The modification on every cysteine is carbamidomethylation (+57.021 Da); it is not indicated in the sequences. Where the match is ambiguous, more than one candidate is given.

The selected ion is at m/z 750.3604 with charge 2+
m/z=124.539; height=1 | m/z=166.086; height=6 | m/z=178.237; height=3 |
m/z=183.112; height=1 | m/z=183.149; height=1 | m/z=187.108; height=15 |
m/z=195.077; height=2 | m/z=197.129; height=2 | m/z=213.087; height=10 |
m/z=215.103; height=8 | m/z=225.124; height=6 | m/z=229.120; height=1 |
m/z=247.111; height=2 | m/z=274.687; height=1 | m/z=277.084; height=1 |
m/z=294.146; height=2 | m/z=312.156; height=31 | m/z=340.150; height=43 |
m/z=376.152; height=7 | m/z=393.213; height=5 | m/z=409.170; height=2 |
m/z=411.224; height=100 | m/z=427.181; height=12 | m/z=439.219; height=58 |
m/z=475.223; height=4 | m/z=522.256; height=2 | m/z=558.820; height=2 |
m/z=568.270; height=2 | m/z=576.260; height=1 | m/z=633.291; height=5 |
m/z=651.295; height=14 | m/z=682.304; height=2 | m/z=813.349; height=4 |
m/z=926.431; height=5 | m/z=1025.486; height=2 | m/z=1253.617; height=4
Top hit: VM(ox)EVVIMYDQEK
Reliability: fairly confident
Molecular formula: C65H106N14O22S2; Monoisotopic mass: 1498.7048 Da; Bond coverage: 6 of 11; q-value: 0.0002; Measured neutral mass: 1498.706 Da
Annotated peaks:
y5: 682.30
y6 +M: 813.35
y7 +I: 926.43
y8 +V: 1025.49
y10 +EV: 1253.62
b2 +VM(ox): 247.11
b3 +E: 376.15
b4 +V: 475.22
b2-CH4SO: 183.11
b3-CH4SO: 312.16
b4-CH4SO: 411.22

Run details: Species in the dataset: Spodoptera frugiperda and Trichoplusia ni. The sample: strain: High Five; material: cells; extract: tryptic peptides, high pH reversed-phase prefractionated; method: MaxQuant Andromeda peak list, HCD FTMS. Protease used: trypsin. Where isotope peaks gave a fragment's charge, it was converted to its singly charged m/z.